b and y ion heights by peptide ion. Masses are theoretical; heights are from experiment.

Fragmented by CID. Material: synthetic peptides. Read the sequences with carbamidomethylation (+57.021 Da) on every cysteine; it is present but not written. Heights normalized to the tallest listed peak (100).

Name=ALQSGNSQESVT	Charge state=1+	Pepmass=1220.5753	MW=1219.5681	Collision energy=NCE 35
Peak m/z,rel. int.,label
400.219,1,b4
435.209,1,y4
457.241,1,b5
563.267,1,y5
571.283,3,b6
650.299,1,y6
658.315,4,b7
764.342,1,y7
786.374,7,b8
821.364,3,y8
908.396,10,y9
915.417,22,b9
1002.449,14,b10
1036.454,13,y10
1101.517,100,b11
1149.538,1,y11

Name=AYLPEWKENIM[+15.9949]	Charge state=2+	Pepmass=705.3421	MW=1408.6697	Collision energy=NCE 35
Peak m/z,rel. int.,label
235.108,10,b2
279.137,2,y2
348.192,12,b3
393.180,1,y3
418.702,1,y6++
445.245,1,b4
483.223,1,y7++
509.256,1,b8++
522.223,2,y4
531.750,100,y8++
566.277,3,b9++
574.287,3,b5
588.292,41,y9++
622.819,3,b10++
650.318,6,y5
669.824,1,y10++
760.366,4,b6
836.397,8,y6
888.461,1,b7
965.440,2,y7
1017.504,1,b8
1062.492,55,y8
1131.547,12,b9
1175.577,1,y9
1244.631,12,b10

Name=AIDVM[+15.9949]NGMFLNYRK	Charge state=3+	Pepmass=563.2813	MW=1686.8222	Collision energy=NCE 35
Peak m/z,rel. int.,label
185.128,4,b2
290.664,1,y4++
300.155,3,b3
303.214,1,y2
347.206,1,y5++
399.224,3,b4
466.277,1,y3
486.260,1,y7++
514.771,1,y8++
546.259,3,b5
580.320,3,y4
645.310,15,y10++
660.302,1,b6
693.404,1,y5
694.844,11,y11++
752.358,100,y12++
771.366,1,b13++
840.473,1,y6
848.364,1,b8
995.432,1,b9
1028.535,1,y8
1108.517,1,b10
1142.578,1,y9

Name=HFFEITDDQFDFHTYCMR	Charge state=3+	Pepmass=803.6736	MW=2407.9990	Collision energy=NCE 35
Peak m/z,rel. int.,label
281.126,1,b4++
285.135,20,b2
306.159,1,y2
315.130,1,y4++
365.654,1,y5++
388.192,1,b6++
432.203,3,b3
434.184,4,y6++
466.190,6,y3
503.219,1,b8++
507.718,5,y7++
561.246,6,b4
565.231,3,y8++
567.249,1,b9++
629.253,12,y4
638.766,6,y9++
640.783,3,b10++
674.330,13,b5
698.296,2,b11++
702.795,17,y10++
730.301,20,y5
760.308,18,y11++
771.830,7,b12++
775.377,7,b6
817.822,5,y12++
840.360,3,b13++
867.360,13,y6
868.346,25,y13++
890.404,10,b7
890.884,10,b14++
924.888,19,y14++
972.415,4,b15++
989.409,26,y15++
1005.431,11,b8
1014.428,11,y7
1052.431,1,b16++
1062.943,100,y16++
1117.951,2,b17++
1129.455,7,y8
1133.490,3,b9
1136.477,32,y17++
1276.524,3,y9
1280.558,2,b10
1395.585,9,b11
1404.582,2,y10
1519.609,1,y11
1542.654,3,b12
1634.636,1,y12
1679.713,1,b13
1735.684,1,y13

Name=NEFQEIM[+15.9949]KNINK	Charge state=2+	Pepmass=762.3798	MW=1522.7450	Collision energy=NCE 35
Peak m/z,rel. int.,label
244.093,23,b2
261.156,31,y2
374.240,20,y3
391.161,34,b3
488.283,40,y4
503.273,10,y8++
519.220,15,b4
567.303,8,y9++
575.763,17,b9++
616.378,31,y5
632.306,26,b10++
640.837,100,y10++
648.262,34,b5
689.327,12,b11++
705.358,15,y11++
876.497,32,y7
908.382,13,b7
1005.540,38,y8
1036.477,11,b8
1133.598,32,y9
1150.520,16,b9
1263.604,57,b10
1280.667,15,y10
1377.647,16,b11

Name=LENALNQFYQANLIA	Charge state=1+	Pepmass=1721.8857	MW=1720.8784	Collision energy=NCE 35
Peak m/z,rel. int.,label
541.298,1,b5
629.362,1,y6
655.341,1,b6
783.400,3,b7
792.425,1,y7
930.468,5,b8
939.493,2,y8
1067.552,1,y9
1093.531,5,b9
1181.595,1,y10
1221.590,9,b10
1292.627,20,b11
1294.679,1,y11
1365.716,1,y12
1406.670,13,b12
1479.759,1,y13
1519.754,69,b13
1608.802,1,y14
1632.838,100,b14

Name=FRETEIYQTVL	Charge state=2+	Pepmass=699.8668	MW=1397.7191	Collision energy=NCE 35
Peak m/z,rel. int.,label
231.170,6,y2
304.177,2,b2
332.158,3,b5++
332.218,3,y3
433.219,1,b3
460.277,5,y4
470.232,12,b7++
534.261,22,b8++
534.267,22,b4
584.785,41,b9++
623.340,14,y5
634.320,100,b10++
663.310,22,b5
736.424,2,y6
776.394,23,b6
865.467,1,y7
939.457,15,b7
966.514,1,y8
1067.516,13,b8
1095.557,1,y9
1168.563,12,b9
1267.632,1,b10

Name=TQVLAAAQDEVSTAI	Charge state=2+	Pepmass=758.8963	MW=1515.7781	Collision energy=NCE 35
Peak m/z,rel. int.,label
230.114,6,b2
304.187,8,y3
329.182,14,b3
391.219,19,y4
442.266,20,b4
490.287,9,y5
513.303,39,b5
584.340,78,b6
619.330,7,y6
655.377,33,b7
734.357,27,y7
783.436,29,b8
862.415,43,y8
898.463,12,b9
933.452,100,y9
1004.490,43,y10
1027.505,15,b10
1075.527,40,y11
1126.574,83,b11
1188.611,20,y12
1213.606,20,b12
1287.679,9,y13
1314.654,20,b13
1385.691,2,b14

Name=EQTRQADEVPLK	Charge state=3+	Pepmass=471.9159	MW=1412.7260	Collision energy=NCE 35
Peak m/z,rel. int.,label
147.113,3,y1
179.128,1,y3++
258.108,3,b2
258.132,3,b4++
260.197,2,y2
293.184,2,y5++
350.697,18,y6++
357.250,50,y3
357.680,50,b6++
359.156,2,b3
386.216,10,y7++
415.194,3,b7++
450.245,22,y8++
456.318,32,y4
479.715,2,b8++
515.257,3,b4
528.296,32,y9++
529.249,5,b9++
577.775,7,b10++
578.820,27,y10++
585.361,71,y5
634.318,4,b11++
642.849,4,y11++
643.316,3,b5
700.388,100,y6
714.353,1,b6
771.425,12,y7
829.380,1,b7
899.483,2,y8
958.422,1,b8
1057.491,1,b9

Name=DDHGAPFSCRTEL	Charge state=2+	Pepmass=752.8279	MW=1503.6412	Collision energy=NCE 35
Peak m/z,rel. int.,label
231.061,1,b2
261.145,1,y2
297.119,1,b6++
362.192,1,y3
368.120,6,b3
383.182,1,y6++
414.170,1,b8++
425.142,11,b4
494.185,1,b9++
496.179,37,b5
505.242,1,y8++
518.293,4,y4
540.761,1,y9++
569.271,1,y10++
572.235,5,b10++
593.231,1,b6
622.759,4,b11++
637.801,51,y11++
678.324,14,y5
687.281,19,b12++
695.314,21,y12++
740.300,3,b7
765.356,7,y6
827.332,1,b8
912.424,3,y7
987.362,5,b9
1009.477,100,y8
1080.514,12,y9
1137.536,29,y10
1143.464,1,b10
1244.511,1,b11
1274.595,1,y11
1373.554,1,b12